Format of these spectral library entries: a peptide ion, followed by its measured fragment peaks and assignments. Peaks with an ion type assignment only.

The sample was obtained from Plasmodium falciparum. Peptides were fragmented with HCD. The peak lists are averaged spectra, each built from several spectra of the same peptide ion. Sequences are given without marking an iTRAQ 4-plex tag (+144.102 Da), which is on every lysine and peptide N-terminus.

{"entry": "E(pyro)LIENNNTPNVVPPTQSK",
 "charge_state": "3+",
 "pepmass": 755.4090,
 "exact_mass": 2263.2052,
 "msms": [[145.109,19,"intact tag"],[184.109,10,"internal PN-CO"],[199.109,6,"internal TP"],[212.104,65,"internal PN"],[216.099,7,"internal NT"],[229.094,15,"internal NN"],[291.217,60,"y1"],[311.173,38,"internal PNV"],[341.234,11,"a2"],[352.709,13,"y5^2"],[369.229,10,"b2"],[378.250,32,"y2"],[401.236,40,"y6^2"],[454.319,18,"a3"],[482.314,30,"b3"],[489.282,11,"y3-NH3"],[506.310,12,"y3"],[607.359,20,"y4"],[611.357,21,"b4"],[704.412,39,"y5"],[725.402,15,"b5"],[801.465,100,"y6"],[839.445,20,"b6"],[953.488,24,"b7"],[1026.542,7,"a8"],[1036.526,9,"b8-H2O"],[1054.537,17,"b8"]]}
Confidence: secure, 99%

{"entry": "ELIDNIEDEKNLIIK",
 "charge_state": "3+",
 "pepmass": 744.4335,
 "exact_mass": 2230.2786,
 "msms": [[145.109,33,"intact tag"],[246.157,10,"a1"],[274.152,16,"b1"],[291.215,100,"y1"],[387.236,38,"b2"],[402.247,9,"internal EK"],[404.299,66,"y2"],[472.325,13,"a3"],[500.320,23,"b3"],[508.857,30,"y6^2"],[517.383,27,"y3"],[564.373,27,"y7-H2O^2"],[573.378,73,"y7^2"],[615.347,60,"b4"],[630.466,15,"y4"],[630.892,19,"y8^2"],[695.413,10,"y9^2"],[729.391,20,"b5"],[738.426,8,"precursor-H2O^3"],[801.410,11,"b11^2"],[808.978,21,"y11^2"],[842.474,9,"b6"],[857.958,9,"b12^2"],[866.488,16,"y12^2"],[923.032,8,"y13^2"],[979.581,8,"y14^2"]]}
Confidence: secure, 99%

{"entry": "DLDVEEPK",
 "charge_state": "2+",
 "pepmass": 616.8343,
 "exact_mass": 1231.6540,
 "msms": [[102.055,3,"imm E"],[145.109,12,"intact tag"],[229.120,3,"internal LD"],[260.137,29,"b1"],[291.216,24,"y1"],[344.147,3,"internal DVE"],[345.227,4,"a2"],[388.269,100,"y2"],[488.250,60,"b3"],[499.302,14,"y3-H2O"],[517.313,5,"y3"],[587.319,12,"b4"],[607.833,5,"precursor-H2O^2"],[628.345,5,"y4-H2O"],[646.356,8,"y4"],[716.362,13,"b5"],[745.426,11,"y5"],[845.406,9,"b6"],[860.453,6,"y6"],[973.536,5,"y7"]]}
Confidence: secure, 99%